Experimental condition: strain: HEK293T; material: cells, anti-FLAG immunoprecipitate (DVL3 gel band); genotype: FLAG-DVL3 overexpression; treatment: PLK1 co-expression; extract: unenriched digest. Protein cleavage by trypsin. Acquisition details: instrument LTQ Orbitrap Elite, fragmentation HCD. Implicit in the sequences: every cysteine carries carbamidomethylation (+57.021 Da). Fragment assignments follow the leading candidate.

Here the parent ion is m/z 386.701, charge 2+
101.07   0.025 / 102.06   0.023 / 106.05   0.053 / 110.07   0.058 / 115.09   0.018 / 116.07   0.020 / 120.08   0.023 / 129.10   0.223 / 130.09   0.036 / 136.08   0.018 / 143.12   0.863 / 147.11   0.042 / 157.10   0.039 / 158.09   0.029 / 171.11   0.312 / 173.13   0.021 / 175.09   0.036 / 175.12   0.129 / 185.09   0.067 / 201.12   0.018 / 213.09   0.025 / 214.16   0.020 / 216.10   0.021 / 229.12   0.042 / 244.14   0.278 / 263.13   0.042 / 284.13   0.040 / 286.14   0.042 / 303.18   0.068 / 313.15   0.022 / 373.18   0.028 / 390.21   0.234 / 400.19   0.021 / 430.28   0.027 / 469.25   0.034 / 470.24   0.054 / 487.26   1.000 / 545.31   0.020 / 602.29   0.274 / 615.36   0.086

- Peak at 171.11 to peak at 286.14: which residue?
  The peaks are 115.03 apart, matching aspartate (D) with residue mass 115.03.

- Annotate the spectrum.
  143.12 → a2
157.10 → PS-CO internal
158.09 → y1-NH3
171.11 → b2
175.12 → y1
185.09 → PS internal
201.12 → LD-CO internal
213.09 → DP internal
216.10 → SGA internal
229.12 → LD internal
244.14 → y5++
286.14 → b3
303.18 → y3
313.15 → PSGA internal
373.18 → y4-NH3
390.21 → y4
469.25 → y5-H2O
470.24 → y5-NH3
487.26 → y5
602.29 → y6

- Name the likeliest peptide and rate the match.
  GLDPSGAR, very strong

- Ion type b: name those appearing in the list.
  b2 and b3.

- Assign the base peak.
  The m/z 487.26 peak is y5, meaning the last 5 residues (PSGAR), charge 1+.

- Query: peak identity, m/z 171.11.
  The peak at m/z 171.11 is the ion b2, which here means the first 2 residues (GL), charge 1+.